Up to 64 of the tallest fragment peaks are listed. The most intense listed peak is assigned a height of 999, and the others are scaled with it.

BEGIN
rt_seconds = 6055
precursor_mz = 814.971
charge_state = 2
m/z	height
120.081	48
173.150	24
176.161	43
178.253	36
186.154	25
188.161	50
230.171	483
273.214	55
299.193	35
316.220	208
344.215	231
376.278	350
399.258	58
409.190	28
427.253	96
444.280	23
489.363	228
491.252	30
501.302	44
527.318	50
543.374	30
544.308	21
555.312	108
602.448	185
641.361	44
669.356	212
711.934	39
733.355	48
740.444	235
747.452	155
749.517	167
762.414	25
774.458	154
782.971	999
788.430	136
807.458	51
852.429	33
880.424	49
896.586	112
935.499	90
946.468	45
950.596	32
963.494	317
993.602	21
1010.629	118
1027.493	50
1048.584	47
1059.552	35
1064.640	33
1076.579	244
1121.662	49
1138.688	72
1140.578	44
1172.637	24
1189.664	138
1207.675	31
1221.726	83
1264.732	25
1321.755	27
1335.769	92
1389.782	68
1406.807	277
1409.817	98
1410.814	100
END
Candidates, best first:
* [+229.1629]-NM[+15.9949]QNFFLLK[+229.1629]: secure
Mods: a TMT 6/10/11-plex tag on the N-terminus, oxidation on M2 and a TMT 6/10/11-plex tag on K9
Formula: C70[13C]8H123N15[15N]2O18S
Calculated monoisotopic mass: 1627.9162 Da
Bonds covered: 8 of 8
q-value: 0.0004
Precursor neutral mass: 1627.927 Da
Order not fixed by the main ion series: none
Peak identities:
  376.278 y_1
  489.363 y_2
  602.448 y_3
  749.517 y_4
  896.586 y_5
  1010.629 y_6
  1138.688 y_7
  344.215 b_1
  491.252 b_2
  733.355 b_4
  880.424 b_5
  1027.493 b_6
  1140.578 b_7
  993.602 y_6-NH3
  1121.662 y_7-NH3
  1221.726 y_8-CH4SO
  427.253 b_2-CH4SO
  555.312 b_3-CH4SO
  669.356 b_4-CH4SO
  963.494 b_6-CH4SO
  1076.579 b_7-CH4SO
  1189.664 b_8-CH4SO
  316.220 a_1
  852.429 a_5
  782.971 p-CH4SO^2+
  409.190 internal NFF
  120.081 F immonium
  230.171 intact tag

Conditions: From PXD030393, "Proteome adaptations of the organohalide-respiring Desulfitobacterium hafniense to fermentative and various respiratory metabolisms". The sample material stems from Desulfitobacterium hafniense DCB-2. The sample: strain: DCB-2; material: cells; extract: OFF-Gel peptide fraction; fraction: 12. Protein digestion was performed with trypsin. Fragmentation by HCD; spectra measured on Orbitrap Fusion Lumos.